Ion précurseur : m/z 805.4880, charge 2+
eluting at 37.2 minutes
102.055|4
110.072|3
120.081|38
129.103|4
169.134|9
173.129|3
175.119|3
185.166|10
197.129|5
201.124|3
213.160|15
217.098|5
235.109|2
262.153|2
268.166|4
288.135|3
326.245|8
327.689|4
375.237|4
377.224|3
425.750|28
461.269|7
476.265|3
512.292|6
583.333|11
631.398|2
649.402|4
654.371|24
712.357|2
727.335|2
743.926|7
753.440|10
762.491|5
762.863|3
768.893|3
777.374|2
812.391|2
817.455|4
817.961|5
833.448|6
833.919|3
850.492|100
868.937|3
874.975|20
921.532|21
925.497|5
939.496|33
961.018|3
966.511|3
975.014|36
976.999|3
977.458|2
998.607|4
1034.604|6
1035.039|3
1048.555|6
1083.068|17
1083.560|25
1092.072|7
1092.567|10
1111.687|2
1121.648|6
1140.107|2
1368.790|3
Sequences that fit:
1. KIEQIDLLLQGALR	good, 90%
Molecular formula: C72H128N20O21
Monoisotopic mass: 1608.9563 Da
Precursor mass error: +3.2 ppm
Share of listed intensity explained: 3%
Bonds covered: 4 of 13
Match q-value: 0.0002
Organism: Nitratidesulfovibrio vulgaris
Observed mass: 1608.961 Da
Order not shown by the fragments: K1-I2, E3-Q4, D6-L13
Fragment ions:
102.055|4 = imm(E)
110.072|3 = ?
120.081|38 = ?
129.103|4 = ?
169.134|9 = ?
173.129|3 = ?
175.119|3 = y1
185.166|10 = ?
197.129|5 = ?
201.124|3 = ?
213.160|15 = ?
217.098|5 = ?
235.109|2 = ?
262.153|2 = ?
268.166|4 = ?
288.135|3 = ?
326.245|8 = ?
327.689|4 = ?
375.237|4 = ?
377.224|3 = ?
425.750|28 = ?
461.269|7 = ?
476.265|3 = ?
512.292|6 = ?
583.333|11 = ?
631.398|2 = ?
649.402|4 = ?
654.371|24 = ?
712.357|2 = ?
727.335|2 = ?
743.926|7 = ?
753.440|10 = ?
762.491|5 = ?
762.863|3 = ?
768.893|3 = ?
777.374|2 = ?
812.391|2 = ?
817.455|4 = ?
817.961|5 = ?
833.448|6 = ?
833.919|3 = ?
850.492|100 = ?
868.937|3 = ?
874.975|20 = ?
921.532|21 = ?
925.497|5 = ?
939.496|33 = ?
961.018|3 = ?
966.511|3 = ?
975.014|36 = ?
976.999|3 = ?
977.458|2 = ?
998.607|4 = y9
1034.604|6 = ?
1035.039|3 = ?
1048.555|6 = ?
1083.068|17 = ?
1083.560|25 = ?
1092.072|7 = ?
1092.567|10 = ?
1111.687|2 = y10
1121.648|6 = ?
1140.107|2 = ?
1368.790|3 = y12
Probable second peptide in the scan: VLIVSHLGRPVEGEFDEAFSLAPVAAHLSR, charge 4, m/z 804.94; its peaks: 213.160 [b2] | 262.153 [y2] | 326.245 [b3] | 375.237 [y3] | 512.292 [y4] | 583.333 [y5] | 649.402 [b6] | 654.371 [y6] | 753.440 [y7] | 762.491 [b7] | 850.492 [y8] | 921.532 [y9] | 1034.604 [y10] | 1121.648 [y11]

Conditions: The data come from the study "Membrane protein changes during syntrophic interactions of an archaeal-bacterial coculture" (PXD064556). Species in the dataset: Nitratidesulfovibrio vulgaris str. Hildenborough and Methanococcus maripaludis S2. Protease for the digest: trypsin. The fragmentation method was HCD, and the measurements were made on Orbitrap Exploris 480.